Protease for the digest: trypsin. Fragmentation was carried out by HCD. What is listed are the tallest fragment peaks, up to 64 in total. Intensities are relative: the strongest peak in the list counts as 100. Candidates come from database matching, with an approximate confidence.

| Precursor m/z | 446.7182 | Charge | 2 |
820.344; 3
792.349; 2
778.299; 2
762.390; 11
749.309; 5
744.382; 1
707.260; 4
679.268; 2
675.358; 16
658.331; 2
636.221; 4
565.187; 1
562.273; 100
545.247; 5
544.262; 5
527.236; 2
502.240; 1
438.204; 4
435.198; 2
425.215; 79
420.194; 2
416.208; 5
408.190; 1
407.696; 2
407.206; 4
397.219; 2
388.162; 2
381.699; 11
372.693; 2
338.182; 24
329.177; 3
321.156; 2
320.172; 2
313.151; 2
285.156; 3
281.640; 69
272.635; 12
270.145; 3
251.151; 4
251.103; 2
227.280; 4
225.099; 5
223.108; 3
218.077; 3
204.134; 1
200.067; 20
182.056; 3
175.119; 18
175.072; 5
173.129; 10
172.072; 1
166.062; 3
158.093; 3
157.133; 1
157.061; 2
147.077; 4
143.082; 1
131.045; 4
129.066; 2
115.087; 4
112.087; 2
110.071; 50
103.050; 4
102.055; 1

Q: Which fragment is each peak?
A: [(175.119, "y1 +R"), (338.182, "y2 +Y"), (425.215, "y3 +S"), (562.273, "y4 +H"), (281.640, "y4++"), (675.358, "y5 +I"), (762.390, "y6 +S"), (381.699, "y6++"), (131.045, "b1 +[+43.0058]-S"), (218.077, "b2 +S"), (158.093, "y1-NH3"), (320.172, "y2-H2O"), (321.156, "y2-NH3"), (407.206, "y3-H2O"), (408.190, "y3-NH3"), (544.262, "y4-H2O"), (545.247, "y4-NH3"), (272.635, "y4-H2O++"), (658.331, "y5-NH3"), (329.177, "y5-H2O++"), (744.382, "y6-H2O"), (372.693, "y6-H2O++"), (200.067, "b2-H2O"), (313.151, "b3-H2O"), (103.050, "a1"), (438.204, "prec-NH3++"), (223.108, "int(SY-CO)"), (225.099, "int(HS)"), (251.103, "int(SY)"), (251.151, "int(IH)"), (388.162, "int(HSY)"), (110.071, "imm H"), (112.087, "imm R-NH3")]

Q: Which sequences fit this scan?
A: [+43.0058]-SSIHSYR
Estimated probability: 0.90
Other contenders: none

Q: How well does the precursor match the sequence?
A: The mass error is +2.2 ppm, as the calculated m/z is 446.7172.

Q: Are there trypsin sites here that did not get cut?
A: None were missed.

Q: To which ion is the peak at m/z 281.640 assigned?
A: You are looking at y4++ at m/z 281.640, which corresponds to the last 4 residues (HSYR), charge 2+.

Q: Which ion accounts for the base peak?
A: That peak, m/z 562.273, is y4: the last 4 residues (HSYR), charge 1+.